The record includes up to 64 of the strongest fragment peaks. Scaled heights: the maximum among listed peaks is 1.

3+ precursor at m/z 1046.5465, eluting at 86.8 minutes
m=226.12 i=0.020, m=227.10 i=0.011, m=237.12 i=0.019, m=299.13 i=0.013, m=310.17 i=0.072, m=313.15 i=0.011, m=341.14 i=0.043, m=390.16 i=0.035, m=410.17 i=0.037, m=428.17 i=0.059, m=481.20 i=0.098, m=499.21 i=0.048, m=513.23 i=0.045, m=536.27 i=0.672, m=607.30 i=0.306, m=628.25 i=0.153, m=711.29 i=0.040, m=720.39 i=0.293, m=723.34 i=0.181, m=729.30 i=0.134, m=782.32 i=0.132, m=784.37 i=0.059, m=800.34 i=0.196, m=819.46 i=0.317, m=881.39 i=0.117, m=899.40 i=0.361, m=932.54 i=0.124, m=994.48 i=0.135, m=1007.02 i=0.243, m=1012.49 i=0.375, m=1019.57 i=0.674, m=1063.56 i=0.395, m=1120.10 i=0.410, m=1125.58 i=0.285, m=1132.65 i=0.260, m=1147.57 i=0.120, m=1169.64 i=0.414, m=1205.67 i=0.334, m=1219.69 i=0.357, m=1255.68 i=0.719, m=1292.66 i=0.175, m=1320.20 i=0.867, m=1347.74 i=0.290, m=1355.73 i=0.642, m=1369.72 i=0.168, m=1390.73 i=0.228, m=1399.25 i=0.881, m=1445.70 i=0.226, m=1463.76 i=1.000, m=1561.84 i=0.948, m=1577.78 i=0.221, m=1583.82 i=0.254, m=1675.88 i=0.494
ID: DPQSAETAVLLSGATIVDQSISIVLAPEYK plus a sodium ion in place of a proton (+21.982 Da), site not determined (confidence 0.90)
Precursor neutral mass: 3136.618 Da
Identified fragments: 310.17 y2, 536.27 y4, 607.30 y5, 720.39 y6, 819.46 y7, 932.54 y8, 1019.57 y9, 1132.65 y10, 1219.69 y11, 1347.74 y12, 1583.82 y14, 1007.02 y19^2+, 1063.56 y20^2+, 1120.10 y21^2+, 1169.64 y22^2+, 1255.68 y24^2+, 1320.20 y25^2+, 1355.73 y26^2+, 1399.25 y27^2+, 341.14 b3, 428.17 b4, 499.21 b5, 628.25 b6, 729.30 b7, 800.34 b8, 899.40 b9, 1012.49 b10, 1125.58 b11, 1390.73 y27-NH3^2+, 410.17 b4-H2O, 481.20 b5-H2O, 711.29 b7-H2O, 782.32 b8-H2O, 881.39 b9-H2O, 994.48 b10-H2O, 313.15 a3, 226.12 internal PQ, 227.10 internal PE, 390.16 internal PEY, 513.23 internal PQSAE

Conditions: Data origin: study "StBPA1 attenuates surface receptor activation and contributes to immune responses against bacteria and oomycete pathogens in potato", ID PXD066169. The material is from Solanum tuberosum. Experimental condition: material: recombinant protein (GST-StBPA) in vitro kinase reaction; treatment: MBP-StBAK1 kinase domain. Protease: trypsin. MS used: Q Exactive.